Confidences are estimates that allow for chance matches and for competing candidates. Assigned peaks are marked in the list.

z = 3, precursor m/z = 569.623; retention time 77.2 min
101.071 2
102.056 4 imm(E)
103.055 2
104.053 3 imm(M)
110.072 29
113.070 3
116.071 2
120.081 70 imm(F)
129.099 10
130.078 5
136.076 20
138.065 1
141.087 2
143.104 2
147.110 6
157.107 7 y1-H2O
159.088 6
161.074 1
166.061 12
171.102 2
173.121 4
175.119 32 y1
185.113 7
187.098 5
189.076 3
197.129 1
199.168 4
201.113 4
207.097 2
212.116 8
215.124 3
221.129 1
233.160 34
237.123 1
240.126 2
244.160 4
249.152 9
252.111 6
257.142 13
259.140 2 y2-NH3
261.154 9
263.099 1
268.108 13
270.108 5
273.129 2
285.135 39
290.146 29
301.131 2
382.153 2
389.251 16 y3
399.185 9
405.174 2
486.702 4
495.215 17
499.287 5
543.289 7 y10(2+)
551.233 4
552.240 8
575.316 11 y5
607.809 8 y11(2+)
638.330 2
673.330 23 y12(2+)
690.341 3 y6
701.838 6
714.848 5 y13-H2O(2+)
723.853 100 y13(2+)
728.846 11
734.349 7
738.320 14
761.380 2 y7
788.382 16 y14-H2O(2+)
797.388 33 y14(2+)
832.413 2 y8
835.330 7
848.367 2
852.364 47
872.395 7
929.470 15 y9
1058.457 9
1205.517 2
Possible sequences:
- LFTMERPAADADLTR	secure, 99%
Elemental formula: C73H119N21O24S
Another precursor seems to contribute: FHNWFDDR, 2+, precursor 568.75. Ions: b2 285.135, y2 290.146, y3 405.174, y4 552.240, y5 738.320, y6 852.364

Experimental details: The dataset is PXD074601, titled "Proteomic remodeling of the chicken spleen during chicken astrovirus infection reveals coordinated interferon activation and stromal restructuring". The sample comes from Gallus gallus. The sample: strain: specific-pathogen-free White Leghorn; material: spleen; time: 4 days post-infection. Proteins were proteolysed with trypsin. Acquired on Q Exactive.